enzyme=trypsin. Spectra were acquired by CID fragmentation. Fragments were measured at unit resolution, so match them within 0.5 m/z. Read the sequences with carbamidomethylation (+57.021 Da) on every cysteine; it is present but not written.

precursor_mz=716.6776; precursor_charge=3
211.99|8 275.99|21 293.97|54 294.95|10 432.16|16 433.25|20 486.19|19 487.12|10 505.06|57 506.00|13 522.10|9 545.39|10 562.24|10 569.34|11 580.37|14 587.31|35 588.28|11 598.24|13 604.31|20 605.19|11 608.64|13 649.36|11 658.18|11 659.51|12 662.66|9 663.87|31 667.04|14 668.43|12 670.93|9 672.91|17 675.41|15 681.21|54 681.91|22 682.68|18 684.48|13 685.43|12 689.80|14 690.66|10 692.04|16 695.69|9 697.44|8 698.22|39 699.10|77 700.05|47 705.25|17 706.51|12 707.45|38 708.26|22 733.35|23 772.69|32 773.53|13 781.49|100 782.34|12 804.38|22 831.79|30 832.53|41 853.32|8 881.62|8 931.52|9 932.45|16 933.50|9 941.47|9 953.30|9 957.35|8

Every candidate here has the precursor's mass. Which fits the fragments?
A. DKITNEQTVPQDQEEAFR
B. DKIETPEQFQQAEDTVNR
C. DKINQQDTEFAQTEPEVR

DKIETPEQFQQAEDTVNR, choice B. Matches among the b and y ions: 3 for A, 17 for B and 1 for C.

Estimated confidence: almost certain, 99%
Matched peaks: 486.19: b4, 587.31: b5, 588.28: b5+i, 604.31: y5, 663.87: b11-H2O²⁺, 668.43: y11²⁺, 672.91: b11²⁺, 733.35: y6, 781.49: y13²⁺, 804.38: y7, 932.45: y8, 933.50: y8+i, 941.47: b8, 953.30: y16²⁺